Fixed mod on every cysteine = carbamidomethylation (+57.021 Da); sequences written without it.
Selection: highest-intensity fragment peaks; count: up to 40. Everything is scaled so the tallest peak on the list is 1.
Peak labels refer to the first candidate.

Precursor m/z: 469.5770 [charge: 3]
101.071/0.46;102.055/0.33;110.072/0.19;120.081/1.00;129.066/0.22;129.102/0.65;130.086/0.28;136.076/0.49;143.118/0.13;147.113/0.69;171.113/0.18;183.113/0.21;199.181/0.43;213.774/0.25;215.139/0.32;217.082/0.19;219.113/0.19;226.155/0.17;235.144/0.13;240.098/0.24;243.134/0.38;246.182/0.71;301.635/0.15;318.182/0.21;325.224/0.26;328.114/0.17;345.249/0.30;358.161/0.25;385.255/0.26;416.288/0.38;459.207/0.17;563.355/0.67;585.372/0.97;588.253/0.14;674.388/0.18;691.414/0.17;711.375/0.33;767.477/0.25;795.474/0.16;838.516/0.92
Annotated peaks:
ion	m/z
y1 +K	147.113
y2 +V	246.182
y3 +V	345.249
y4 +A	416.288
y5 +F	563.355
y6 +Q	691.414
b2 +LE	243.134
b3 +D	358.161
b4 +T	459.207
b5 +E	588.253
y1-H2O	129.102
y1-NH3	130.086
y6-NH3	674.388
a2	215.139
internal AV-CO	143.118
internal AV	171.113
internal DT	217.082
internal FA	219.113
internal FAV	318.182
imm Q	101.071
imm E	102.055
imm F	120.081
Peptide: LEDTEQQFAVVK (prob. 99%)
Mods: none | Chemical formula: C62H99N15O22 | Calculated monoisotopic mass: 1405.7089 Da | Bond coverage: 10 of 11 | Neutral mass: 1405.709 Da | Order taken from the database: L1-E2

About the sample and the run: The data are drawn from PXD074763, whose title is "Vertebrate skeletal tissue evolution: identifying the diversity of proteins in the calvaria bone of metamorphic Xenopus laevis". Derived from Xenopus laevis. Experimental condition: material: calvaria bone (frontoparietal); time: stage NF60 (metamorphic tadpole). Peptides were generated by digestion with trypsin. The experiment used Q Exactive HF-X as its mass spectrometer. Where isotope peaks gave a fragment's charge, it was converted to its singly charged m/z.